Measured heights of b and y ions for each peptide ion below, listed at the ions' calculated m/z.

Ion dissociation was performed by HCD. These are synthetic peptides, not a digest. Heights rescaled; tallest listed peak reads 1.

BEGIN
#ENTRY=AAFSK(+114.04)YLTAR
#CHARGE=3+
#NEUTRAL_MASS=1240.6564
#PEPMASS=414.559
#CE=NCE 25
         m/z    intensity   assignment
--------------------------------------
     143.081         0.26           b2
     175.119         0.20           y1
     246.156         0.13           y2
     290.150         0.05           b3
     347.204         1.00           y3
     377.182         0.05           b4
     433.248         0.19         y6²⁺
     460.288         0.67           y4
     476.764         0.22         y7²⁺
     550.298         0.42         y8²⁺
     585.817         0.08         y9²⁺
     619.320         0.07           b5
     623.351         0.60           y5
     782.383         0.13           b6
     865.489         0.07           y6
     895.467         0.03           b7
     952.521         0.11           y7
END

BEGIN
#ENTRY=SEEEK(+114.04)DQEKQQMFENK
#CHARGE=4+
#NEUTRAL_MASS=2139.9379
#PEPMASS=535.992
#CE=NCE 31
         m/z    intensity   assignment
--------------------------------------
     147.113         0.37           y1
     217.082         0.96           b2
     261.156         0.58           y2
     346.124         0.11           b3
     390.198         0.27           y3
     526.763         0.32         y8²⁺
     537.267         1.00           y4
     556.267         0.23        y12³⁺
     591.285         0.20         y9²⁺
     655.314         0.21        y10²⁺
     668.307         0.22           y5
     673.297         0.21        b10²⁺
     712.827         0.38        y11²⁺
     737.326         0.17        b11²⁺
     796.366         0.32           y6
     833.896         0.16        y12²⁺
     924.424         0.14           y7
END

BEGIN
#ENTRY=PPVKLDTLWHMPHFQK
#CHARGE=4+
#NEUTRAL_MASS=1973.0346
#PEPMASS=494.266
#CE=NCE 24
         m/z    intensity   assignment
--------------------------------------
     147.113         0.14           y1
     275.171         0.02           y2
     280.153         0.02         y4²⁺
     294.181         0.02           b3
     325.697         0.17         b6²⁺
     328.679         0.30         y5²⁺
     376.221         0.02         b7²⁺
     394.200         0.09         y6²⁺
     396.557         0.28        b10³⁺
     408.543         0.03         y9³⁺
     422.240         0.04           y3
     432.763         0.02         b8²⁺
     440.237         0.24        b11³⁺
     442.225         0.08        y10³⁺
     462.729         0.08         y7²⁺
     472.588         0.04        b12³⁺
     480.568         0.02        y11³⁺
     518.275         0.10        b13³⁺
     525.803         0.02         b9²⁺
     555.769         0.20         y8²⁺
     559.299         0.03           y4
     567.297         0.05        b14³⁺
     593.984         0.05        y14³⁺
     594.332         0.52        b10²⁺
     609.984         0.15        b15³⁺
     612.311         0.06         y9²⁺
     626.335         1.00        y15³⁺
     650.387         0.05           b6
     656.352         0.45           y5
     659.852         0.20        b11²⁺
     662.835         0.18        y10²⁺
     720.348         0.04        y11²⁺
     776.908         0.05        b13²⁺
     787.392         0.05           y6
     840.938         0.05        y13²⁺
     890.472         0.03        y14²⁺
    1050.598         0.02           b9
END

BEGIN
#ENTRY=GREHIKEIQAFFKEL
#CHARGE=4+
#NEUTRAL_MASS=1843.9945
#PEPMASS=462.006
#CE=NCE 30
         m/z    intensity   assignment
--------------------------------------
     132.102         0.34           y1
     214.130         0.04           b2
     240.619         0.16         b4²⁺
     268.658         0.07         y4²⁺
     284.156         0.05         b7³⁺
     297.161         0.05         b5²⁺
     321.851         0.04         b8³⁺
     342.192         0.23         y5²⁺
     343.172         0.07           b3
     361.209         0.16         b6²⁺
     364.537         0.15         b9³⁺
     388.216         0.10        b10³⁺
     389.239         0.70           y3
     425.730         0.65         b7²⁺
     480.231         0.59           b4
     482.272         0.55         b8²⁺
     536.308         1.00           y4
     546.301         0.38         b9²⁺
     571.974         0.06        b14³⁺
     581.820         0.54        b10²⁺
     593.315         0.57           b5
     655.354         0.06        b11²⁺
     683.376         0.34           y5
     754.413         0.22           y6
     850.453         0.06           b7
END